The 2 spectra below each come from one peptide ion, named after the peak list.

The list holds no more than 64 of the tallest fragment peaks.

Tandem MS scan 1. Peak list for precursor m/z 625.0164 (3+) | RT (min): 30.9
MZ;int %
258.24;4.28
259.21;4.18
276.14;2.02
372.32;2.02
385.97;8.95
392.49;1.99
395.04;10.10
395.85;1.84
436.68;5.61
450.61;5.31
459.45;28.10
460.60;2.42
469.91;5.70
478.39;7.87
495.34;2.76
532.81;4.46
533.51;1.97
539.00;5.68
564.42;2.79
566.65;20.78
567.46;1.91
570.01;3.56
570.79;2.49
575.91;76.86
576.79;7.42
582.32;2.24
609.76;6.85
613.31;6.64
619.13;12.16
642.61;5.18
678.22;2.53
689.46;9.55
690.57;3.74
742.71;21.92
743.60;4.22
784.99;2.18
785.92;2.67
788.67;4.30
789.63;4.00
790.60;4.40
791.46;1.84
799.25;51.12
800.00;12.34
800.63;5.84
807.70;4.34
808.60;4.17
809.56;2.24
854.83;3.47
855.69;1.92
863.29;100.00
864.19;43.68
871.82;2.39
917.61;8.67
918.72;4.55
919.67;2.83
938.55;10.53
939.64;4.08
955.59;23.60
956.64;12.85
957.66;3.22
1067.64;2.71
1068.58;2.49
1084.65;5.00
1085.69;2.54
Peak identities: 276.14 y2 +QE; 955.59 y8; 478.39 y8^2; 1084.65 y9 +E; 689.46 b5; 788.67 b6 +V; 395.04 b6^2; 917.61 b7 +E; 459.45 b7^2; 564.42 b9^2 +PL; 642.61 b10^2 +R; 742.71 b12^2 +AE; 799.25 b13^2 +L; 863.29 b14^2 +Q; 575.91 b14^3; 258.24 y2-H2O; 938.55 y8-NH3; 385.97 b6-H2O^2; 619.13 parent-H2O^3; 690.57 b5 isotope; 918.72 b7 isotope; 939.64 y8-NH3 isotope; 956.64 y8 isotope; 1085.69 y9 isotope
Assignment: LYRQKVEPLRAELQE selected as M+1 (prob. 99%)
Molecular formula: C83H138N24O25
Share of listed intensity explained: 67%
Protein's organism: Homo sapiens

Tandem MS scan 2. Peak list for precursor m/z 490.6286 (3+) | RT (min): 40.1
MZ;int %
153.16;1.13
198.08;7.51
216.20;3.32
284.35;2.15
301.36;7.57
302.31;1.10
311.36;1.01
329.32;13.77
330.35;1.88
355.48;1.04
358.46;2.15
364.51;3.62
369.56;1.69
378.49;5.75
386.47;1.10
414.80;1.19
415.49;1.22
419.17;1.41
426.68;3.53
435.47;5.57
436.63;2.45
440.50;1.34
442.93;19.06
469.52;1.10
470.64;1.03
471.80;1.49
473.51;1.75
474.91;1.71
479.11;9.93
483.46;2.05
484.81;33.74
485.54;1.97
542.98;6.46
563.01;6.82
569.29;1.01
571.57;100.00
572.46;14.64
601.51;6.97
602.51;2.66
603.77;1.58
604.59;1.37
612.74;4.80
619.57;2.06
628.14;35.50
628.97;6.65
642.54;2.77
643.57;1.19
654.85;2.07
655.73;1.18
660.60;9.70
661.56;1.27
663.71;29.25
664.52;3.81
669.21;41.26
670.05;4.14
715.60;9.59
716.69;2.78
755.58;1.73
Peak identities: 601.51 y5; 715.60 y6 +N; 479.11 y8^2 +QL; 542.98 y9^2 +K; 571.57 y10^2 +G; 628.14 y11^2 +L; 663.71 y12^2 +A; 442.93 y12^3; 216.20 b3 +GSA; 329.32 b4 +L; 642.54 b7 +GKQ; 378.49 b8^2 +L; 435.47 b9^2 +N; 612.74 b12^2 +LKL; 669.21 b13^2 +L; 484.81 parent-H2O^3; 602.51 y5 isotope; 643.57 b7 isotope; 716.69 y6 isotope
Assignment: GSALGKQLNLKLLD (prob. 99%)
Molecular formula: C65H116N18O20
Share of listed intensity explained: 75%
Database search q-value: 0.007
Protein's organism: Homo sapiens

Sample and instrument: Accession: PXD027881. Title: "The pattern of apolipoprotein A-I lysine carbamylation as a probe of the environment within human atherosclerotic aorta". Sample source (organism): Homo sapiens. Digestion of the proteins employed Glu-C. Precursors were fragmented using CID; instrument: Orbitrap Fusion Lumos. Fragments were measured at unit resolution, so match them within 0.5 m/z.